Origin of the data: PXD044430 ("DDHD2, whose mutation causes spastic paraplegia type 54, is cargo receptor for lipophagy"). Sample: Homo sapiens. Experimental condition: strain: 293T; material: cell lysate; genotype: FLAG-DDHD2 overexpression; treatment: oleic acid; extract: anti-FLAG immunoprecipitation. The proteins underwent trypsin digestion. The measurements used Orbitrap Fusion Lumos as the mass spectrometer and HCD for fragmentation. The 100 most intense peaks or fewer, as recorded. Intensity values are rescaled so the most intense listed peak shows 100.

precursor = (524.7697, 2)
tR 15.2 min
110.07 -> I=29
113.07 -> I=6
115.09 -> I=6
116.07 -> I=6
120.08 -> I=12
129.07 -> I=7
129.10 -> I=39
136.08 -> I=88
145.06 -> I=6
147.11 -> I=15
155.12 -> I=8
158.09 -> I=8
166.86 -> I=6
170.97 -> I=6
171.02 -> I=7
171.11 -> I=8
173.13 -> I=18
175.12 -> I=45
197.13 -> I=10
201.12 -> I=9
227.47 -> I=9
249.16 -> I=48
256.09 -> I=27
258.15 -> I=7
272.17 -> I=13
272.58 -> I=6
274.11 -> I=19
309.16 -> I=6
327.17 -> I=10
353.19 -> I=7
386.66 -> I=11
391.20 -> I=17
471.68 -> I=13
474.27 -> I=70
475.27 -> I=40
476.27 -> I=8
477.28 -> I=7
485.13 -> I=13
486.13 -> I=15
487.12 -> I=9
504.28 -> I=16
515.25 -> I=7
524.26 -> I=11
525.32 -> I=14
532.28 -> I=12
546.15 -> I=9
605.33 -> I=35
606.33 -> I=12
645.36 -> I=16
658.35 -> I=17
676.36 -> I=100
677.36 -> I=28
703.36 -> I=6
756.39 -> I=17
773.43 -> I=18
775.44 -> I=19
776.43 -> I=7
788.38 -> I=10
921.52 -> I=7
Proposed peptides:
1. GDTVATLSER: confident
Monoisotopic mass: 1047.5197 Da | Intensity explained: 33% | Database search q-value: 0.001 | Protein: Trifunctional purine biosynthetic protein adenosine-3 (GART, P22102) | Location: 966-975 | Organism: Homo sapiens | Neutral mass: 1047.525 Da
Marked peaks: a2 145.06, y1-NH3 158.09, y1 175.12, b3-H2O 256.09, b3 274.11, y3 391.20, y4 504.28, y5 605.33, y5 iso1 606.33, b7 658.35, y6 676.36, y6 iso1 677.36, y7 775.44